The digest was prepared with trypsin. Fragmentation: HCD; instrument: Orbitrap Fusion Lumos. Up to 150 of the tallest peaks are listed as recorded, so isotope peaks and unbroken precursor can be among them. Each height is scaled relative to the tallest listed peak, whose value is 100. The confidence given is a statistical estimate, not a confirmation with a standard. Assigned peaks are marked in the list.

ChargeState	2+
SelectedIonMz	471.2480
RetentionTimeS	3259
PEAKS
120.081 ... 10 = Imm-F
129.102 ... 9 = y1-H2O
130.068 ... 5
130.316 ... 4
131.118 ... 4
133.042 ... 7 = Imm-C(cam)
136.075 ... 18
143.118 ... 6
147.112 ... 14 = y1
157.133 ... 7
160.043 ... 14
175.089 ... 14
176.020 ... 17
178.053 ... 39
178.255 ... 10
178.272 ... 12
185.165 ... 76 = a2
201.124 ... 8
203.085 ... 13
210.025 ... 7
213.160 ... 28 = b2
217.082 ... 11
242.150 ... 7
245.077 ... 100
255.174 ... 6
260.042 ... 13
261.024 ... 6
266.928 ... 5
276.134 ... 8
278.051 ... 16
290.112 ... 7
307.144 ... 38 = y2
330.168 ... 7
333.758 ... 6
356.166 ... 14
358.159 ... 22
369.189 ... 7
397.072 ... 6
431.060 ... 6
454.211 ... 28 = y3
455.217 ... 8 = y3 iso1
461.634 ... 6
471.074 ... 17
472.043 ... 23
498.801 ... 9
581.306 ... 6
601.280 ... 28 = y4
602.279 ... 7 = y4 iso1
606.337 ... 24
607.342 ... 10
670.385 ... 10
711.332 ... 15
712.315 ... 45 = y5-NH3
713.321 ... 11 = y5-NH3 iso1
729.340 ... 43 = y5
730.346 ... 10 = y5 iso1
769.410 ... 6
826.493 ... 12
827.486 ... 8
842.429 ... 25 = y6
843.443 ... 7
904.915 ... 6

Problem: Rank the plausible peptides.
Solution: VLQFFC(cam)K
Assignment confidence: 99%
Close rivals: none in contention

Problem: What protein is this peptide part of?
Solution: MAGE family member A13 (Magea13, Q99PA7), residues 261 to 267.